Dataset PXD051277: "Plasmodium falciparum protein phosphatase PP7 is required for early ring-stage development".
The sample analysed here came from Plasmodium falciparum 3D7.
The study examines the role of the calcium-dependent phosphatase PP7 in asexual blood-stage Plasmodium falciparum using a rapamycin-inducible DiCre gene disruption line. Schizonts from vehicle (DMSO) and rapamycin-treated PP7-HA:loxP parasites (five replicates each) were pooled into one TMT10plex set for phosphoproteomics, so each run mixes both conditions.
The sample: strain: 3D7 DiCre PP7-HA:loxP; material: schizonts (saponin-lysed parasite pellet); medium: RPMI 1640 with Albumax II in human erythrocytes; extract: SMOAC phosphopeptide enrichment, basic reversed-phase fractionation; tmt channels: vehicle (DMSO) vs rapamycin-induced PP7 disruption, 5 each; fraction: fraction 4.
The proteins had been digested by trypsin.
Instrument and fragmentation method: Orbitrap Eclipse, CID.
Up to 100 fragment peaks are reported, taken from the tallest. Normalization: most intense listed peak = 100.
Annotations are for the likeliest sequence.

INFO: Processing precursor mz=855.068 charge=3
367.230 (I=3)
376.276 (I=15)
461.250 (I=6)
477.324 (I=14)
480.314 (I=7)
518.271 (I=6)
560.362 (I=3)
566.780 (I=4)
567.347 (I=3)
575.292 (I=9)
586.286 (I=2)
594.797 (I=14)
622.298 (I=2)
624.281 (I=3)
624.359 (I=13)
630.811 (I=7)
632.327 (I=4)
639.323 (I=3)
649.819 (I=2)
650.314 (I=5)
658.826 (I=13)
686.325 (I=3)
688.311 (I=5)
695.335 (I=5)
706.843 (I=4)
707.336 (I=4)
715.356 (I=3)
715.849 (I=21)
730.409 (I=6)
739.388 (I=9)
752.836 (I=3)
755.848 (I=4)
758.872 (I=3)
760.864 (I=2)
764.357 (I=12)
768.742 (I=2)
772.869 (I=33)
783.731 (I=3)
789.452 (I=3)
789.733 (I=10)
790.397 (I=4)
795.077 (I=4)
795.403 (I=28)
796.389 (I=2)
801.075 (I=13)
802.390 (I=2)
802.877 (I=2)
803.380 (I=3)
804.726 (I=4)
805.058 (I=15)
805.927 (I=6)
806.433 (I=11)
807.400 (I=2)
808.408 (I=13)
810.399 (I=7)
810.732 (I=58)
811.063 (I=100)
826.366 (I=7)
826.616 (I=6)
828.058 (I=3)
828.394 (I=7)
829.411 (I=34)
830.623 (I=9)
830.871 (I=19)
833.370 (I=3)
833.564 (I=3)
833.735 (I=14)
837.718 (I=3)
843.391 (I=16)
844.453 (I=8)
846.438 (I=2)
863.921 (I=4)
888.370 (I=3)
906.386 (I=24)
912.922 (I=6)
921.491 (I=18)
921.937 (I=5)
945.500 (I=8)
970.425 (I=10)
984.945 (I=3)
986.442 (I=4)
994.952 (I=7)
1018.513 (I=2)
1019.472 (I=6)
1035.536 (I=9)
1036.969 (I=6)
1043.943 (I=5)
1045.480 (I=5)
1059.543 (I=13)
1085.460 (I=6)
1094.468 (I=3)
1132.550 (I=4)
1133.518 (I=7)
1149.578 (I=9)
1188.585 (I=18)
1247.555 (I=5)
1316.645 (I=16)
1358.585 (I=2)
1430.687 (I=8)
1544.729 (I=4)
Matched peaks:
829.411,b12^2
772.869,b11^2
906.386,y5
715.849,b10^2
1188.585,b8
921.491,y6-H3PO4
1316.645,b9
376.276,y1
833.735,precursor-CH4SO^3
477.324,y2
594.797,b8^2
658.826,b9^2
1059.543,b7
624.359,y3
808.408,y5-H3PO4
764.357,b11-NH3^2
970.425,b14^2
1035.536,y7-H3PO4
739.388,y4
1149.578,y8-H3PO4
575.292,y8-H3PO4^2
844.453,b5
1430.687,b10
945.500,b6
994.952,b15-H3PO4^2
1133.518,y7
480.314,b2
518.271,y7-H3PO4^2
730.409,b4
1085.460,b16-H2O^2
461.250,y6-H3PO4^2
1019.472,y6
1045.480,b16-H3PO4^2
1043.943,b15^2
1247.555,y8
650.314,b9-NH3^2
688.311,y9^2
707.336,b10-NH3^2
863.921,b13-H3PO4^2
706.843,b10-H2O^2
1544.729,b11
567.347,b3
639.323,y9-H3PO4^2
752.836,y10^2
367.230,b1
1094.468,b16^2
624.281,y8^2
560.362,y3-CH4SO
888.370,y5-H2O
586.286,b8-NH3^2
649.819,b9-H2O^2
760.864,y11-H3PO4^2
1358.585,y9-NH3
Call: [+229.1629]-HISYNTNEQNNLS[+79.9663]DM[+15.9949]TK[+229.1629]
Chance of being right: 99%
Bonds covered: 16 of 16 | Protein: P-type ATPase, putative (PF3D7_0319000, O77368) | Location: 299-315 | Protein's organism: Plasmodium falciparum | Measured neutral mass: 2562.182 Da